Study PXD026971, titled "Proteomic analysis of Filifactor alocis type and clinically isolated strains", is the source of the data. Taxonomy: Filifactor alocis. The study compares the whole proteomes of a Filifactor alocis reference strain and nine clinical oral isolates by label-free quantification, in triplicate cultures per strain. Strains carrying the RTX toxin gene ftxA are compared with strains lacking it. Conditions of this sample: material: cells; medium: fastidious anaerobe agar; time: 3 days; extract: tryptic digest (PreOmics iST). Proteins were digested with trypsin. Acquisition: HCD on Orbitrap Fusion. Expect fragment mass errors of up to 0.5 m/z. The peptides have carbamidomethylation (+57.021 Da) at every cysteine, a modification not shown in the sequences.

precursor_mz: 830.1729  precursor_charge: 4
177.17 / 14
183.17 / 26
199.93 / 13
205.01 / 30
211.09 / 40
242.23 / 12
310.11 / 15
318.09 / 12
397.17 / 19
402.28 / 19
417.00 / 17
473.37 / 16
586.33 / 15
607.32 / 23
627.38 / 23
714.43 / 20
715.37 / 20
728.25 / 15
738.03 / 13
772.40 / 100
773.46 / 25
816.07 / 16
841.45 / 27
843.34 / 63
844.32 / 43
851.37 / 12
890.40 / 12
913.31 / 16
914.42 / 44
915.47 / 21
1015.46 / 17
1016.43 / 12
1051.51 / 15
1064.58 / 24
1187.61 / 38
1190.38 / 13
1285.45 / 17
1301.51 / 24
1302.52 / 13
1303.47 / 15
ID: GFIPIVSPIGSDGQGNSYNINGDTAAGELAAALK, probability 90%
Molecular formula: C145H229N39O50; Calculated monoisotopic mass: 3316.6575 Da; Error: +1.5 ppm; Explained intensity: 66%; Bonds covered: 15 of 33; Organism: Filifactor alocis
Peak annotations: a2 = 177.17, b2 = 205.01, y2-H2O = 242.23, b3 = 318.09, b4-H2O = 397.17, y4 = 402.28, y5 = 473.37, y6 = 586.33, b6 = 627.38, b7 = 714.43, y7 = 715.37, y8 = 772.40, y8 M+1 = 773.46, y9 = 843.34, y9 M+1 = 844.32, y18++ = 890.40, y10 = 914.42, y10 M+1 = 915.47, y11 = 1015.46, y11 M+1 = 1016.43, y13 = 1187.61, y14 = 1301.51, y14 M+1 = 1302.52